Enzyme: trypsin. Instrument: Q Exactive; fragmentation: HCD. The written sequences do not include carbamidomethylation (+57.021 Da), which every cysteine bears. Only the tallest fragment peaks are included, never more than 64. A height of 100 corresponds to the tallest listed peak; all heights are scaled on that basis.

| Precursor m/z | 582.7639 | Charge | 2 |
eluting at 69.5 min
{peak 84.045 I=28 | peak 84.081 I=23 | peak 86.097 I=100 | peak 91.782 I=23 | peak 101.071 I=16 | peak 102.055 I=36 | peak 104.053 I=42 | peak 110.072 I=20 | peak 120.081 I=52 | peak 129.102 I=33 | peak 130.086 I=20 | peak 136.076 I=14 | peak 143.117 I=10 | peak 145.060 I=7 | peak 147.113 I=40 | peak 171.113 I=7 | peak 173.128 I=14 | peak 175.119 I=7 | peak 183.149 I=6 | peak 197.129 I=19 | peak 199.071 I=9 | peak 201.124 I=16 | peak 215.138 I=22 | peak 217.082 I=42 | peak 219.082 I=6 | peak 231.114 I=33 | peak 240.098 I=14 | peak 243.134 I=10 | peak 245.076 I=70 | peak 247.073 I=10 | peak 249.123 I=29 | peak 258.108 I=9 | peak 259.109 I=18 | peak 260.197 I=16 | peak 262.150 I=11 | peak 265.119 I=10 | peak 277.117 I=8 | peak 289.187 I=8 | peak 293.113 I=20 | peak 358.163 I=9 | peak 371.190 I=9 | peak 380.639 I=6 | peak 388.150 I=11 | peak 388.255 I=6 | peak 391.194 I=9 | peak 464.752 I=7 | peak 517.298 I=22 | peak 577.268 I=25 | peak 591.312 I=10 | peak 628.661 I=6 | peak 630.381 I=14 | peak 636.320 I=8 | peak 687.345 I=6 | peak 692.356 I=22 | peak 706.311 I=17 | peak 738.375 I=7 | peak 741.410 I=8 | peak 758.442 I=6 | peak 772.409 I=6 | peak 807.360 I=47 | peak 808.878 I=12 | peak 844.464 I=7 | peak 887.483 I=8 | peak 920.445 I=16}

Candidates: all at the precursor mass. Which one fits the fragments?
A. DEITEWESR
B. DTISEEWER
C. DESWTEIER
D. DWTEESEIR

It's A: DEITEWESR.

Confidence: 99%
Explained peaks: [(86.097, "L/I immonium"), (245.076, "b2"), (807.360, "y6"), (217.082, "a2"), (102.055, "E immonium"), (84.045, "E-H2O immonium"), (577.268, "y4"), (706.311, "y5"), (920.445, "y7"), (262.150, "y2"), (391.194, "y3"), (358.163, "b3"), (175.119, "y1")]